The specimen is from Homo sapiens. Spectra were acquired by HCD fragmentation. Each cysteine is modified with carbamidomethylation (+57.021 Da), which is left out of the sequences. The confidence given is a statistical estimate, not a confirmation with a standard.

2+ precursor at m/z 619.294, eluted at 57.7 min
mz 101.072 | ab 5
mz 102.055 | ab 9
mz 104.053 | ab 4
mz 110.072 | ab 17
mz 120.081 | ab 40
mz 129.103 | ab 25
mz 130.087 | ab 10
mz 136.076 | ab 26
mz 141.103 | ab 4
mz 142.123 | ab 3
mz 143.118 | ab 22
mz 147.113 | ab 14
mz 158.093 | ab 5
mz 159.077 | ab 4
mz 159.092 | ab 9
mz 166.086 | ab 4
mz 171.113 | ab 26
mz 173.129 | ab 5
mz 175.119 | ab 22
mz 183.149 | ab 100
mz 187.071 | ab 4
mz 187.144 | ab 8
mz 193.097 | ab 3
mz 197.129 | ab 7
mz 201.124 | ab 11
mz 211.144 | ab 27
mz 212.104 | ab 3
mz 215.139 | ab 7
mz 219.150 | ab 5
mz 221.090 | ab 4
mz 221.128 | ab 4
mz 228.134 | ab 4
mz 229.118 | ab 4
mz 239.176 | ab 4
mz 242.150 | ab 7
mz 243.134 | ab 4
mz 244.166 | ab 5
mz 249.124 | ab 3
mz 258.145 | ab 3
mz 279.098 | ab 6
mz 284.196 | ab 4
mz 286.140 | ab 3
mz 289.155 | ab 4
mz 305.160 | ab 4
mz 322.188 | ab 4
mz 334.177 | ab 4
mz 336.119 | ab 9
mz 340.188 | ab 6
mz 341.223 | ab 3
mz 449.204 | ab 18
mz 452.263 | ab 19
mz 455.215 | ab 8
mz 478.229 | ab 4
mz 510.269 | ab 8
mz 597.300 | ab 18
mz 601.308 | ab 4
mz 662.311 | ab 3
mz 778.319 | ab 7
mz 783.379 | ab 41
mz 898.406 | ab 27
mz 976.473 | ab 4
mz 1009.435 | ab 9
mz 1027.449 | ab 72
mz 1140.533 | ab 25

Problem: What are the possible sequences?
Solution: PIEDWSSTFR - 0.99

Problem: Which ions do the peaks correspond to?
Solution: imm E (102.055), imm F (120.081), y1-17 (158.093), imm W (159.092), y1 (175.119), a2 (183.149), b2 (211.144), int IE-28 (215.139), int TF-28 (221.128), int IE (243.134), int TF (249.124), y2-17 (305.160), y2 (322.188), b3 (340.188), b4 (455.215), y4 (510.269), y5 (597.300), y6 (783.379), y7 (898.406), y8-18 (1009.435), y8 (1027.449), y9 (1140.533)

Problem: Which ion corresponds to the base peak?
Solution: At m/z 183.149 the ion is a2, which denotes the first 2 residues (PI), charge 1+, minus CO.

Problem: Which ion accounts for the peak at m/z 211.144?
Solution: The ion at m/z 211.144 is b2, corresponding to the first 2 residues (PI), charge 1+.

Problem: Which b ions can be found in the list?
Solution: b2, b3 and b4.